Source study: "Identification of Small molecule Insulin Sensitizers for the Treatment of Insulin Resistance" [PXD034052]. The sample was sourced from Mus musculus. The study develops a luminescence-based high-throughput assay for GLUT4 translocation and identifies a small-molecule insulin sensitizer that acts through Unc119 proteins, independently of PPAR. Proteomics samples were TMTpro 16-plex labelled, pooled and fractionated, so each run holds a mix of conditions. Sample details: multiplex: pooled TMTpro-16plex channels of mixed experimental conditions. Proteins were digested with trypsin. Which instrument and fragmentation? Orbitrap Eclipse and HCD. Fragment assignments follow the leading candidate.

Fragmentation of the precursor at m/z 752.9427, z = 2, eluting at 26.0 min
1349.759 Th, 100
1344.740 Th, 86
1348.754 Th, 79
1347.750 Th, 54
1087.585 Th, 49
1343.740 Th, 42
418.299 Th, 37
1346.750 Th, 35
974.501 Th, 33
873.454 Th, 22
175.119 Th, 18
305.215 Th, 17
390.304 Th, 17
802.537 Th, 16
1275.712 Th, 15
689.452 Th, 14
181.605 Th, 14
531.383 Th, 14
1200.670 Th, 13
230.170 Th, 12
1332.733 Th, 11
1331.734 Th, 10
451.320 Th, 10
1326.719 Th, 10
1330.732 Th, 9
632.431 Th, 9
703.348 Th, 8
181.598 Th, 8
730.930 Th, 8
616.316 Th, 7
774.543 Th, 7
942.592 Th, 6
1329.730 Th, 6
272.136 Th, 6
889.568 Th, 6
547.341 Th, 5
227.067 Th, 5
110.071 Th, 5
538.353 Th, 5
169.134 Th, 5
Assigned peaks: 175.12 = y1; 616.32 = y5; 703.35 = y6; 873.45 = y8; 974.50 = y9; 1087.59 = y10; 418.30 = b1; 531.38 = b2; 632.43 = b3; 689.45 = b4; 802.54 = b5; 889.57 = b6; 272.14 = y2-NH3; 942.59 = b7-H2O; 390.30 = a1; 774.54 = a5; 305.22 = tag ion
Top candidate: [TMTpro]-LLTGISAQQNR
Match probability: 99%
Modified residues: a TMTpro tag on the N-terminus; Formula: C58[13C]7H114N18[15N]2O20; Backbone bonds with an ion: 7 of 10; Residues whose order the peaks leave open: A7-N10